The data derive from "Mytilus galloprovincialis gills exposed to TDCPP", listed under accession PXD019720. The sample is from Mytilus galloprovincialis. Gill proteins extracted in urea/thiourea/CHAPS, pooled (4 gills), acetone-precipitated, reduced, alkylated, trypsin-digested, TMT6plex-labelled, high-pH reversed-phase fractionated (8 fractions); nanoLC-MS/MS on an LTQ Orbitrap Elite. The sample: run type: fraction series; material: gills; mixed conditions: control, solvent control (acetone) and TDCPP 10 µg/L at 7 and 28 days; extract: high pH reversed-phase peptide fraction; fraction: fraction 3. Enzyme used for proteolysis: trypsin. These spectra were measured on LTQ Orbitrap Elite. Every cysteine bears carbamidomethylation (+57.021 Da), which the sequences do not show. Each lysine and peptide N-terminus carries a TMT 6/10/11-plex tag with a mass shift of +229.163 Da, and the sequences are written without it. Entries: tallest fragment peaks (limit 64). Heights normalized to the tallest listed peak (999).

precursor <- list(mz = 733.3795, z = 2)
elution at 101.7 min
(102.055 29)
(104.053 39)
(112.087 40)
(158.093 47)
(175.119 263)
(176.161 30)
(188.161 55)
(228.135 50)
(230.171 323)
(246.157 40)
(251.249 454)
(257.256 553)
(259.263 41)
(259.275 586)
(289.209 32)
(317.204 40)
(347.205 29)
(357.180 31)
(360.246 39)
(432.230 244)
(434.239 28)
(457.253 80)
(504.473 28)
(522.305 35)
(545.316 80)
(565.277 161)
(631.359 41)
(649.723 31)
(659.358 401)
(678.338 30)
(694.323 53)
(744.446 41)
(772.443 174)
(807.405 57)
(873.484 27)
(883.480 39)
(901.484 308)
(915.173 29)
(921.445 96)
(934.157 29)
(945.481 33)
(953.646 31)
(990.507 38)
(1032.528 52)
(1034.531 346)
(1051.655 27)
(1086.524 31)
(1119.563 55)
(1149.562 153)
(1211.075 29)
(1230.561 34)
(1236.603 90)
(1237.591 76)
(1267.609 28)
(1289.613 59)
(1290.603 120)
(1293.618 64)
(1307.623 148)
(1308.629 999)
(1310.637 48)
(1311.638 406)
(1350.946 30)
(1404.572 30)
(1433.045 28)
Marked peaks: y1 (175.119), y2 (246.157), y3 (347.205), y4 (434.239), y5 (565.277), y6 (694.323), y7 (807.405), y8 (921.445), y9 (1034.531), y10 (1149.562), b1 (317.204), b2 (432.230), b3 (545.316), b4 (659.358), b5 (772.443), b6 (901.484), b7 (1032.528), b8 (1119.563), y1-NH3 (158.093), b6-H2O (883.480), a1 (289.209), a4 (631.359), a5 (744.446), internal NIE (357.180), imm E (102.055), imm M (104.053), imm R-NH3 (112.087), intact tag (230.171)
Suggested sequence: SDLNIEMSTAR, 99%
Mods: only the fixed ones; Molecular formula: C57[13C]4H105N16[15N]O22S; Calculated mass: 1464.7445 Da; Intensity explained: 42%; Bonds covered: 10 of 10; Species: Mytilus galloprovincialis; Residues the ladder does not order: none